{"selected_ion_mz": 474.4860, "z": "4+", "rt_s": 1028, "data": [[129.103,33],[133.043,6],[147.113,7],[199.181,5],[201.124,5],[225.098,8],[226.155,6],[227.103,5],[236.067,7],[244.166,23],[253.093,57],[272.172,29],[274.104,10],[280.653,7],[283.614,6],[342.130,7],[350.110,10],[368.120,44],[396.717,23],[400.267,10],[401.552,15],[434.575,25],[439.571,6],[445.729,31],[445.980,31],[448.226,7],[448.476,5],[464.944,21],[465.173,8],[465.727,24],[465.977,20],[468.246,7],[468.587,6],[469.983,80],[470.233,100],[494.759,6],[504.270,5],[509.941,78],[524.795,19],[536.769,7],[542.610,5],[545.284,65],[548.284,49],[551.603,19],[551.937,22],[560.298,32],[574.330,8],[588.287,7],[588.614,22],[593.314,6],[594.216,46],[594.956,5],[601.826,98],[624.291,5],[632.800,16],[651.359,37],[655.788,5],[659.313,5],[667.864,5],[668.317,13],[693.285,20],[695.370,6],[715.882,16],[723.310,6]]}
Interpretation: DHDPEVLTRNSAC[Carbamidomethyl]KPR (0.99)
Modified residues: carbamidomethylation on C13 | Precursor mass error: +1.8 ppm | Intensity explained: 74% | Stretches of unproven order: R9-S11, P15-R16
Peaks accounted for:
133.043	imm(C(cam))
225.098	a2
226.155	int. KP
227.103	int. PE
253.093	b2
272.172	y2
280.653	y4^2
342.130	int. DPE
350.110	b3-18
368.120	b3
400.267	y3
401.552	y10^3
434.575	y11^3
445.729	y15^4
445.980	y15^4 iso1
465.173	b4
469.983	precursor-18^4
470.233	precursor-17^4
494.759	y8^2
509.941	y13^3
536.769	y9-17^2
545.284	y9^2
548.284	y14^3
560.298	y4
593.314	y10-17^2
594.216	b5
601.826	y10^2
624.291	b11-17^2
632.800	b11^2
651.359	y11^2
659.313	b12-18^2
668.317	b12^2
693.285	b6
715.882	y12^2

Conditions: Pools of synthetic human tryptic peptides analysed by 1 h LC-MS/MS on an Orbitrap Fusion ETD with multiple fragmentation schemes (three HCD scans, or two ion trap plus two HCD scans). Sample conditions: run type: standard. Acquired with HCD fragmentation. No biological sample was used; the peptides were synthesised.